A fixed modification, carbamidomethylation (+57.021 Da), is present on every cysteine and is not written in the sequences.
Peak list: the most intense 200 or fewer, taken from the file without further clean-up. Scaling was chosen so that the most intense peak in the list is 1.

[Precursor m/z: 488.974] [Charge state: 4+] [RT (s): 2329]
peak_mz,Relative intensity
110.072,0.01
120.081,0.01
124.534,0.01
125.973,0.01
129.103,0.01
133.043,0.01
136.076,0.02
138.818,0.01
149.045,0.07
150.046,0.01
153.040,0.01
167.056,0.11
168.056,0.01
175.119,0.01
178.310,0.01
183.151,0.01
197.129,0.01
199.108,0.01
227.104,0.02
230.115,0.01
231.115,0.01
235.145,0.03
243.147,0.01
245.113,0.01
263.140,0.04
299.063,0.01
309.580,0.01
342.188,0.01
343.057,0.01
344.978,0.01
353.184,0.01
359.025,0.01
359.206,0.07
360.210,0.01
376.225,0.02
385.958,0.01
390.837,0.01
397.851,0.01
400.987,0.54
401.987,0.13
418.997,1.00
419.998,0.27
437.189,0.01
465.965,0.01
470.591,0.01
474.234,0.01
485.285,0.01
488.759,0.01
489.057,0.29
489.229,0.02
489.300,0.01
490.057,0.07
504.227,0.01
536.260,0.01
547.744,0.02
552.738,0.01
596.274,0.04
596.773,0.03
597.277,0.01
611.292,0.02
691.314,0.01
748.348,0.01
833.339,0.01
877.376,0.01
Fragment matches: y1 +R at 175.119, y3 +PS at 359.206, y4 +D at 474.234, y5 +H at 611.292, y6 +H at 748.348, y8(2+) +CV at 504.227, y9(2+) +S at 547.744, y10(2+) +P at 596.274, y10(3+) at 397.851, b2 +VY at 263.140, b3 +L at 376.225, b4 +C at 536.260, a2 at 235.145, H immonium at 110.072, C(cam) immonium at 133.043, Y immonium at 136.076, y3+i at 360.210, y10(2+)+i at 596.773, y10(2+)+2i at 597.277
Call: VYLCPEPSCVHHDPSR, probability 0.90
Calculated monoisotopic mass: 1951.8669 Da | Intensity explained: 12% | Neutral mass: 1951.867 Da | Order not shown by the fragments: V1-Y2, P5-E6, C9-V10, P14-S15

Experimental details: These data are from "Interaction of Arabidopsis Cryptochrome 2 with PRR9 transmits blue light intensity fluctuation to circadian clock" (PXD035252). The specimen is from Arabidopsis thaliana. The study asks how blue light intensity reaches the Arabidopsis circadian clock, showing that CRY2 binds the clock protein PRR9 and limits its phosphorylation. Immunoprecipitation-mass spectrometry of PRR9-GFP from blue-light-exposed transgenic seedlings, in biological replicates, was used to map in vivo PRR9 phosphorylation sites. Experimental condition: genotype: PRR9:PRR9-GFP transgenic; material: seedlings; treatment: blue light 40 µmol m-2 s-1; time: 5 h blue light from ZT0 (ZT5); medium: MS medium with 3% sucrose; extract: GFP-Trap immunoprecipitation of PRR9-GFP, on-bead trypsin digest. Digestion: trypsin. For these measurements the instrument was Orbitrap Fusion Lumos and fragmentation was done by HCD.